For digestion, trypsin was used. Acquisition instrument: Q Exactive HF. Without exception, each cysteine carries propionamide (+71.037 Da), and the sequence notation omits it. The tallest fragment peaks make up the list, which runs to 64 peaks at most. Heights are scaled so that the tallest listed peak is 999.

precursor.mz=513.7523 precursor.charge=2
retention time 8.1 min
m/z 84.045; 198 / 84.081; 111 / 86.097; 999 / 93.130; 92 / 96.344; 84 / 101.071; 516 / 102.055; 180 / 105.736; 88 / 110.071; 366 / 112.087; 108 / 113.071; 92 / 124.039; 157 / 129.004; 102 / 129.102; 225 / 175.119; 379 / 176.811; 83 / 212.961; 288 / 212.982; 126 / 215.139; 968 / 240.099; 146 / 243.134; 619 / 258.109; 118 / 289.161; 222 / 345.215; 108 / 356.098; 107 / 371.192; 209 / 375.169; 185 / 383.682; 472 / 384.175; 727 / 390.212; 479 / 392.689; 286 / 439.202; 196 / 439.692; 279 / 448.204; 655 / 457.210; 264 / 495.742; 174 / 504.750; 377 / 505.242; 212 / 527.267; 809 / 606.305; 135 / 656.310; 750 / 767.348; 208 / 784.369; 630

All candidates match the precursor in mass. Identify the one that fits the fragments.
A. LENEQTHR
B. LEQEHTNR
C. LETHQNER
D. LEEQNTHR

B, i.e. LEQEHTNR.

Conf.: 99%
Assignments: 175.119 [y1], 289.161 [y2], 390.212 [y3], 527.267 [y4], 656.310 [y5], 784.369 [y6], 392.689 [y6^2+], 457.210 [y7^2+], 243.134 [b2], 371.192 [b3], 767.348 [y6-17], 383.682 [y6-18^2+], 384.175 [y6-17^2+], 448.204 [y7-18^2+], 215.139 [a2], 504.750 [p-18^2+], 505.242 [p-17^2+], 240.099 [internal EQ-18], 258.109 [internal EQ], 84.045 [E-18 immonium], 86.097 [L/I immonium], 101.071 [Q immonium], 102.055 [E immonium], 110.071 [H immonium], 112.087 [R-17 immonium]